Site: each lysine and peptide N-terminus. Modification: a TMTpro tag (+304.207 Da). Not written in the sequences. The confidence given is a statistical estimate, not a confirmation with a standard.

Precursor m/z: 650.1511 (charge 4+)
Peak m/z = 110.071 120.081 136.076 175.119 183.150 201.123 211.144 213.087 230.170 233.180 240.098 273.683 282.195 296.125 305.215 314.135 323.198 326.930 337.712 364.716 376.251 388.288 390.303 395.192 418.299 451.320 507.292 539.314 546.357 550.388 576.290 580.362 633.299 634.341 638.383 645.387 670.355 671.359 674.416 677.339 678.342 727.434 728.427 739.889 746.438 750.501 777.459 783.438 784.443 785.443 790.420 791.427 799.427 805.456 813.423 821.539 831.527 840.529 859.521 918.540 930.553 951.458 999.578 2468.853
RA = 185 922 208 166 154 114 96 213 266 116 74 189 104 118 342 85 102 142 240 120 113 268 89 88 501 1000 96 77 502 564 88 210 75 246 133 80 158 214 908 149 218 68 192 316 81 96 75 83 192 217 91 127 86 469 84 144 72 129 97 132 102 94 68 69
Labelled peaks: y1 (451.320), y2 (550.388), y4 (750.501), y5 (821.539), y10 2+ (840.529), y14 3+ (727.434), b1 (418.299), b2 (546.357), b3 (674.416), b4 (805.456), b5 (918.540), y10-H2O 2+ (831.527), a1 (390.303), a4 (777.459), internal PDK (645.387), internal PDKT (746.438), internal PDKTI (859.521), internal PDKTIA (930.553), tag ion (305.215)
Proposed peptide: IQQMLPDKTIASLVK (confidence 99%)
Mods: only the fixed ones; Elemental formula: C99[13C]21H208N22[15N]6O31S; Monoisotopic mass: 2596.5808 Da; Precursor mass error: -2.1 ppm; Backbone bonds with an ion: 9 of 14; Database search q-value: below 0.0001; Protein: REST corepressor 3 (RCOR3, Q9P2K3); Residues: 111-125; Protein's organism: Homo sapiens; Stretches of unproven order: P6-I10, S12-L13

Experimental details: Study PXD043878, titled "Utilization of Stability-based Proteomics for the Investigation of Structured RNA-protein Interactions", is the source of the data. The biological material was derived from Homo sapiens. The proteins underwent trypsin digestion. Fragment spectra were generated by HCD and measured on Orbitrap Exploris 480.